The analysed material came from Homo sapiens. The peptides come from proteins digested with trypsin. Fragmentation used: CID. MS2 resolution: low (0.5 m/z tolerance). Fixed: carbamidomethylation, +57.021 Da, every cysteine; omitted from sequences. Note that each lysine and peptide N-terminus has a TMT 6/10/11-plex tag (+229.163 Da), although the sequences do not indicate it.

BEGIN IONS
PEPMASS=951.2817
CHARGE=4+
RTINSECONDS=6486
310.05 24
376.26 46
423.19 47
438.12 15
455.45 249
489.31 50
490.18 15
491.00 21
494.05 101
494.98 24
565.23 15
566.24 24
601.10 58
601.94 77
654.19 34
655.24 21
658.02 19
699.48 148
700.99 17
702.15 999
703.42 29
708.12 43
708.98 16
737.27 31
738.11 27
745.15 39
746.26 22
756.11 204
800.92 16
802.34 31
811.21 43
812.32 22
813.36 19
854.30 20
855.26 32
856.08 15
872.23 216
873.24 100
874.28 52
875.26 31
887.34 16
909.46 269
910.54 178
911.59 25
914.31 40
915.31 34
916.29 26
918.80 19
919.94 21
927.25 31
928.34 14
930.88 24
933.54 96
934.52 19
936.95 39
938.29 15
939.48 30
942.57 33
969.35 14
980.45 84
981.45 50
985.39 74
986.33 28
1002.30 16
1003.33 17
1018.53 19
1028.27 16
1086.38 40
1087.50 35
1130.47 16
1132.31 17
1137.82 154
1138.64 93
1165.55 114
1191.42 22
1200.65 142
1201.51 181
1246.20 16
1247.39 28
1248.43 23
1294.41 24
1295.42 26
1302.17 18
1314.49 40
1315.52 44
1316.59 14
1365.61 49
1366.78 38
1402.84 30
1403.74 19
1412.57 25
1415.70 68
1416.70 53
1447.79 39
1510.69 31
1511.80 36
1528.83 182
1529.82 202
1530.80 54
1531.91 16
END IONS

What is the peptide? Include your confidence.
TEADVEQQALTLPDLAEQFAPPDIAPPLLIK (prob. 0.99)

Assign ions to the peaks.
y1 at 376.26 | y6^2 at 455.45 | y2 at 489.31 | y2 M+1 at 490.18 | y11^2 at 702.15 | b5 at 745.15 | b5 M+1 at 746.26 | y6 at 909.46 | y6 M+1 at 910.54 | y15^2 at 939.48 | y7 at 980.45 | y7 M+1 at 981.45 | b7-NH3 at 985.39 | b7-NH3 M+1 at 986.33 | y19^2 at 1137.82 | b19^2 at 1165.55 | b20^2 at 1200.65 | b9 at 1201.51 | b10 at 1314.49 | b11 at 1415.70 | b11 M+1 at 1416.70 | b12-H2O at 1510.69 | b12 at 1528.83 | y26^2 at 1529.82